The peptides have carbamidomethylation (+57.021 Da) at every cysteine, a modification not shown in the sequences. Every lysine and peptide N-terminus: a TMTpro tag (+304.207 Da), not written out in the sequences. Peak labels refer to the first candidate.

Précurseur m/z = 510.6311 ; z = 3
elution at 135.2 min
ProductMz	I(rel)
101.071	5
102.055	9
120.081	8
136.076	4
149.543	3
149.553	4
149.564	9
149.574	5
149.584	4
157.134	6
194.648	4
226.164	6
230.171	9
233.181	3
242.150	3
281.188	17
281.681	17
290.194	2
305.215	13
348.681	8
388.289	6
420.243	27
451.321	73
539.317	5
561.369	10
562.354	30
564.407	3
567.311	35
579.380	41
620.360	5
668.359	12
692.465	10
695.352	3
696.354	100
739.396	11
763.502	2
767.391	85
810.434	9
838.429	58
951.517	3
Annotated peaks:
| m/z | ion |
|---|---|
| 451.321 | y1 +K |
| 226.164 | y1(2+) |
| 579.380 | y2 +Q |
| 290.194 | y2(2+) |
| 692.465 | y3 +L |
| 763.502 | y4 +A |
| 420.243 | b1 +D |
| 567.311 | b2 +F |
| 696.354 | b3 +E |
| 767.391 | b4 +A |
| 838.429 | b5 +A |
| 951.517 | b6 +L |
| 561.369 | y2-18 |
| 562.354 | y2-17 |
| 281.681 | y2-17(2+) |
| 539.317 | a2 |
| 668.359 | a3 |
| 739.396 | a4 |
| 810.434 | a5 |
| 242.150 | int(LQ) |
| 101.071 | imm(Q) |
| 102.055 | imm(E) |
| 120.081 | imm(F) |
| 305.215 | cleaved tag |
Proposed peptides: {"DFEAALQK": 0.99}
Mods: only the fixed ones | Elemental formula: C57[13C]14H114N12[15N]4O20 | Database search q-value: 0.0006 | Neutral mass: 1528.871 Da | Order taken from the database: none

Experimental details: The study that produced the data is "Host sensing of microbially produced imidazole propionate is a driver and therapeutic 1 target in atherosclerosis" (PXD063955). The sample was sourced from Mus musculus. The proteins had been digested by trypsin. MS2 spectra: HCD, acquired on Orbitrap Fusion.